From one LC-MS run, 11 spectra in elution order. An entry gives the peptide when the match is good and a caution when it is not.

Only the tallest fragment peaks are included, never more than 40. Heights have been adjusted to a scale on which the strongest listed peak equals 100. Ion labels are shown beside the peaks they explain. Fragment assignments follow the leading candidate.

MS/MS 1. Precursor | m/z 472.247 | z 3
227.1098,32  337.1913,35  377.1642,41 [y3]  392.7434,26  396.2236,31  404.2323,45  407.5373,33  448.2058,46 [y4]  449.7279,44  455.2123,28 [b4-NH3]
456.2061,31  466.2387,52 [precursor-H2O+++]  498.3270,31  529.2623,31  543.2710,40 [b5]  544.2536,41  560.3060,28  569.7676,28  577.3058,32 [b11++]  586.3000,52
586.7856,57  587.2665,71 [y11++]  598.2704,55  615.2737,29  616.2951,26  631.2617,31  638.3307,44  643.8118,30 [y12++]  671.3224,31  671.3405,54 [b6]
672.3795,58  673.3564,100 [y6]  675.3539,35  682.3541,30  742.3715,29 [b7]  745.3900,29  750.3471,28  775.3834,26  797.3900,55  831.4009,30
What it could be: {"KLN[+0.9840]DAQAPKADN[+0.9840]K": "90%"}

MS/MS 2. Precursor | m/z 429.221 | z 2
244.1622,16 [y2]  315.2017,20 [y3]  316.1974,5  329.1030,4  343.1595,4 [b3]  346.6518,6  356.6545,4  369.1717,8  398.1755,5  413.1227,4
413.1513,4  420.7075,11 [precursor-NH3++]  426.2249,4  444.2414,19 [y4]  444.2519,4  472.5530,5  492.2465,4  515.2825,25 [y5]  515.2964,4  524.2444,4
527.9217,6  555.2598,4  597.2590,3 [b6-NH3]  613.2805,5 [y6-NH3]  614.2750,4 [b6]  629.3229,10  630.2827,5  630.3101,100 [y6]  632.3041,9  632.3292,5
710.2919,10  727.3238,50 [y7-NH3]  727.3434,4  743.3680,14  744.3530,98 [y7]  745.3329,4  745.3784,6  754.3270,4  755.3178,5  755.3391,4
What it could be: {"LNDAQ[+0.9840]APK": "99%"}

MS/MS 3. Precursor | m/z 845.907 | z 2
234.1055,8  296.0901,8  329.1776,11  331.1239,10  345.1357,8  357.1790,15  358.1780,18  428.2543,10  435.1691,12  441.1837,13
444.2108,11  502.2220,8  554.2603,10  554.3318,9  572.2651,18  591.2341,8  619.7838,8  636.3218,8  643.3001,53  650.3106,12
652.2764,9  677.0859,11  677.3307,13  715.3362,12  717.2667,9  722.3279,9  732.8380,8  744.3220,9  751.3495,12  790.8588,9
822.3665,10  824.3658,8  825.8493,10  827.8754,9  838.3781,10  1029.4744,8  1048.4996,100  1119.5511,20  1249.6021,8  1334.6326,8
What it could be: no reliable match

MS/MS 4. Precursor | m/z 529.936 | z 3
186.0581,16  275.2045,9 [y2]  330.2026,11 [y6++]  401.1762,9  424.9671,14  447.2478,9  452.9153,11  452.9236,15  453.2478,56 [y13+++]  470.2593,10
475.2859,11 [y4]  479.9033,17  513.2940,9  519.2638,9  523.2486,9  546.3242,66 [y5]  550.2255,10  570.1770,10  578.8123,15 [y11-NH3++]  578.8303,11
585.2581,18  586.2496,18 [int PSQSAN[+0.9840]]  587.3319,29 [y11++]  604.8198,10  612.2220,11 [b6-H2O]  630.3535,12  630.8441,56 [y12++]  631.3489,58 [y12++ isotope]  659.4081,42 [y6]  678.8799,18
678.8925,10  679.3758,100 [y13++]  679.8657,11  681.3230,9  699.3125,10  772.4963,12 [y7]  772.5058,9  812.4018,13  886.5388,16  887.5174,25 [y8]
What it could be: {"DDPSQSAN[+0.9840]LLAEAKK": "55%", "DDPSQ[+0.9840]SANLLAEAKK": "25%", "DDPSQSANLLAEAKK isolated at M+1": "15%"}

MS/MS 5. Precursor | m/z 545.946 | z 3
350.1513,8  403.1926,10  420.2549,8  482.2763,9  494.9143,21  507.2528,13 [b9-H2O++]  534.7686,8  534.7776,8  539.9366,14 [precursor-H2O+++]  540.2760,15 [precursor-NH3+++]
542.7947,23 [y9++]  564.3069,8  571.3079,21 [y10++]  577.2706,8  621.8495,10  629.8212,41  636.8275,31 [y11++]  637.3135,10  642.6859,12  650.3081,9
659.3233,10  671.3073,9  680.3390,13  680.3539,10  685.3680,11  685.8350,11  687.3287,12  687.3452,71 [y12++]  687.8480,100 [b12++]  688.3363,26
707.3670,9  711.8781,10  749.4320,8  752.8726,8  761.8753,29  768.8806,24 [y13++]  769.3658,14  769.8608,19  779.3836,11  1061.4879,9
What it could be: {"VYTMGPPREE[+14.0157]LSSR": "15%", "VYTMGPPRE[+14.0157]ELSSR": "15%", "VYTMGPPR[+14.0157]EELSSR": "10%"}
Too few site-determining ions to place the modification firmly.

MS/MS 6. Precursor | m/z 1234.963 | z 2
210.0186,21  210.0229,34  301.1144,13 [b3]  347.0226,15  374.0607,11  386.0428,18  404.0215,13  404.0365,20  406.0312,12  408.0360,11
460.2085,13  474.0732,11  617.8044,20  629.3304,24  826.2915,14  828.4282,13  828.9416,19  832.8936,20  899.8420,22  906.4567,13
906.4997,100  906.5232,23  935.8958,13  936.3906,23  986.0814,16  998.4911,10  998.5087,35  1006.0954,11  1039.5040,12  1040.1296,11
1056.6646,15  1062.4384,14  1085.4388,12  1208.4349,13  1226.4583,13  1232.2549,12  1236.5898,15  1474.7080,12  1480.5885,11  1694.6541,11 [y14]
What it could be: {"EGNWTGEYNMETETC[+57.0215]NTC[+57.0215]GSK isolated at M+1": "30%", "EGN[+0.9840]WTGEYNMETETC[+57.0215]NTC[+57.0215]GSK": "15%", "EGNWTGEYN[+0.9840]METETC[+57.0215]NTC[+57.0215]GSK": "5%", "EGNWTGEYNMETETC[+57.0215]N[+0.9840]TC[+57.0215]GSK": "5%"}
The 1 Da shift has two readings: isotope or deamidation.

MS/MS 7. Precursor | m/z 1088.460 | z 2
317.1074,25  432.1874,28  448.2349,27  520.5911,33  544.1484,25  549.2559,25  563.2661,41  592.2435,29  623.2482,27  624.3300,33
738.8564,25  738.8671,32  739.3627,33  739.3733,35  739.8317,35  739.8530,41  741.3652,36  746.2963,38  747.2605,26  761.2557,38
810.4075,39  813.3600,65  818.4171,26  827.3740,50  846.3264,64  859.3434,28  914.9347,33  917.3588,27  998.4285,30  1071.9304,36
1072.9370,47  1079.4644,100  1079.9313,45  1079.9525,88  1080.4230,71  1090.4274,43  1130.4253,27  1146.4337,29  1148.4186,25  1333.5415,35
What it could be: not identified

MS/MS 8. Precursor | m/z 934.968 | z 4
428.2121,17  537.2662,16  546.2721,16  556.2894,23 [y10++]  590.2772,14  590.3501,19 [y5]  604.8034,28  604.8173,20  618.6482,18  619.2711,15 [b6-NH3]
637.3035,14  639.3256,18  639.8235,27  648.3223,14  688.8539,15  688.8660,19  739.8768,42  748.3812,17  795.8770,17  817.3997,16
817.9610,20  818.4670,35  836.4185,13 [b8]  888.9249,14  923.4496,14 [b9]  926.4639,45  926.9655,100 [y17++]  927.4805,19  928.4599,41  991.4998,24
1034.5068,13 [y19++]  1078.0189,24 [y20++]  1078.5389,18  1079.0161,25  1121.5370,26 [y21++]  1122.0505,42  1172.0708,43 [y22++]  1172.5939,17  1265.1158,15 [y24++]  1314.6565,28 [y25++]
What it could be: {"QSSGLYSLSSVVSVTSSSQPVTC[+57.0215]NVAHPATN[+0.9840]TKVDK": "75%", "QSSGLYSLSSVVSVTSSSQPVTC[+57.0215]N[+0.9840]VAHPATNTKVDK": "5%"}
Too few site-determining ions to place the modification firmly.

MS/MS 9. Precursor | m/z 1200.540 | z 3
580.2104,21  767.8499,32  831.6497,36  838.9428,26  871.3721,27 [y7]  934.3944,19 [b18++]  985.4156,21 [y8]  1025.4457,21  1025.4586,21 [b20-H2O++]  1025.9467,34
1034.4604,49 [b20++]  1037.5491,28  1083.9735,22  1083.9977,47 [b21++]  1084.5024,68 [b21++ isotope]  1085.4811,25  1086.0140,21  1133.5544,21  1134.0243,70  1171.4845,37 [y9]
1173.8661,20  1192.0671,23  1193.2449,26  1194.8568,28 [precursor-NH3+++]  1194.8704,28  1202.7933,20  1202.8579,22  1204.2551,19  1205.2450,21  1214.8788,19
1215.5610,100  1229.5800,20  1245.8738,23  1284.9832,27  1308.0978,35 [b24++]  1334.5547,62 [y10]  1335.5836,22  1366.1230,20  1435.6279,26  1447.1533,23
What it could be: {"MYFLTAHHCGM[+15.9949]GTASTAASIVVYWNYQNSTCR": "35%", "M[+15.9949]YFLTAHHCGMGTASTAASIVVYWNYQNSTCR": "15%"}
Too few site-determining ions to place the modification firmly.

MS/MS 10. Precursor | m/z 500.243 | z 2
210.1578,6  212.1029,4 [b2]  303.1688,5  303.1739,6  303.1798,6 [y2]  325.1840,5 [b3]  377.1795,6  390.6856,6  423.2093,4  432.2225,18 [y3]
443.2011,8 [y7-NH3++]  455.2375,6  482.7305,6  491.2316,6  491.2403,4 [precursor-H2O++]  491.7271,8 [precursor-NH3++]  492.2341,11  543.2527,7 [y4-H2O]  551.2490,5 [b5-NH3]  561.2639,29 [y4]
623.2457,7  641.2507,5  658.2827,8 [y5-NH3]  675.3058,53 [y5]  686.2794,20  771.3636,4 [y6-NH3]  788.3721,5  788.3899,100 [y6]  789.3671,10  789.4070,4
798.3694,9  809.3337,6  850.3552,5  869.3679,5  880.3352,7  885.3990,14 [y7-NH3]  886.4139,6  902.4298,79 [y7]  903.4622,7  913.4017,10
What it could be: {"PNLNEEQR": "99%"}

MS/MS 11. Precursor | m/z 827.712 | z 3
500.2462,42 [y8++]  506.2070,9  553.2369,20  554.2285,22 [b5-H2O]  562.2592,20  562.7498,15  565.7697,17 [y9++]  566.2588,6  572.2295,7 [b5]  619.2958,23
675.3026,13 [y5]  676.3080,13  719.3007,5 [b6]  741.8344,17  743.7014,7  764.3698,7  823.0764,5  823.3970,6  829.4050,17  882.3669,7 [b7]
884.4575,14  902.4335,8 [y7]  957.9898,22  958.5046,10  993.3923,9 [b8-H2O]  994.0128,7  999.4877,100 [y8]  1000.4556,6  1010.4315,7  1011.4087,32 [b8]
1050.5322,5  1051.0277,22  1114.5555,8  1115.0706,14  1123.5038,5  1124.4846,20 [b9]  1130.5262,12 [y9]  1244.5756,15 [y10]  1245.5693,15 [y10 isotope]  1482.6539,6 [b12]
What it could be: {"EQQN[+0.9840]AFYEILNMPNLNEEQR": "40%", "EQ[+0.9840]QNAFYEILNMPNLNEEQR": "30%", "EQQ[+0.9840]NAFYEILNMPNLNEEQR": "25%"}
Too few site-determining ions to place the modification firmly.

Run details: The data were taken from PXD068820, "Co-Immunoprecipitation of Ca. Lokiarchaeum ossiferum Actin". This one is from Candidatus Lokiarchaeum ossiferum. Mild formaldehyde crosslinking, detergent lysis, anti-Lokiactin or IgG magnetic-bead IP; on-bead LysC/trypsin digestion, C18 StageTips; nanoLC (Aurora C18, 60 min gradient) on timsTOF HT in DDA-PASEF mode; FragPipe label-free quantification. Sample conditions: material: formaldehyde-crosslinked cell lysate; treatment: anti-Lokiactin antibody pull-down; extract: immunoprecipitation, on-bead digest. Cleavage enzyme: trypsin. The mass spectrometer used for acquisition was timsTOF HT.